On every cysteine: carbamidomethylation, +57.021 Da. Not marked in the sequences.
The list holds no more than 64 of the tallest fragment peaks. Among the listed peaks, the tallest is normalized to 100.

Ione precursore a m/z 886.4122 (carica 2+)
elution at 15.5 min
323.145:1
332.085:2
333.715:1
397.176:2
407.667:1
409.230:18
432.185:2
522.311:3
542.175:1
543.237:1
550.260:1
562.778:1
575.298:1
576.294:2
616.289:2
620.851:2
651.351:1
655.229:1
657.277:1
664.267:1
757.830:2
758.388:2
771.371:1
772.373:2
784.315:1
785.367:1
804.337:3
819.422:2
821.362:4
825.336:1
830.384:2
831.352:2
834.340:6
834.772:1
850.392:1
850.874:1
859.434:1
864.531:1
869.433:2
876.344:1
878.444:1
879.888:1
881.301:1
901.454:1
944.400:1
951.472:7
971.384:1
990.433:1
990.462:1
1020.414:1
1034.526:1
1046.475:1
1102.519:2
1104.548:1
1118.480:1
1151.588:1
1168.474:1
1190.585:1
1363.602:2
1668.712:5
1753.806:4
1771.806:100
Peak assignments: 409.230 = y(3), 522.311 = y(4), 651.351 = y(5), 951.472 = y(8), 1151.588 = y(10), 576.294 = y(10)^2, 771.371 = y(14)^2, 821.362 = b(8), 1363.602 = b(13), 819.422 = y(7)-NH3
Sequence: TESESSSLDANEIPHR
ID confidence: probable
PTMs: none
Molecular formula: C71H114N22O31
Cleavages seen: 6 of 15
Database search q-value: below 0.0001
From protein: Large subunit GTPase 1 homolog (Lsg1, Q3UM18)
Location: 266-281
Precursor neutral mass: 1770.810 Da

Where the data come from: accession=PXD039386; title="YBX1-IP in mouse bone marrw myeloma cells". Sample organism: Mus musculus. Experimental condition: material: bone marrow myeloma cells; treatment: immunoprecipitation with anti-YBX1 antibody; extract: YBX1 immunoprecipitate, in-gel trypsin digest. Peptides were produced with trypsin as the protease. Fragmentation by CID; spectra measured on Q Exactive HF.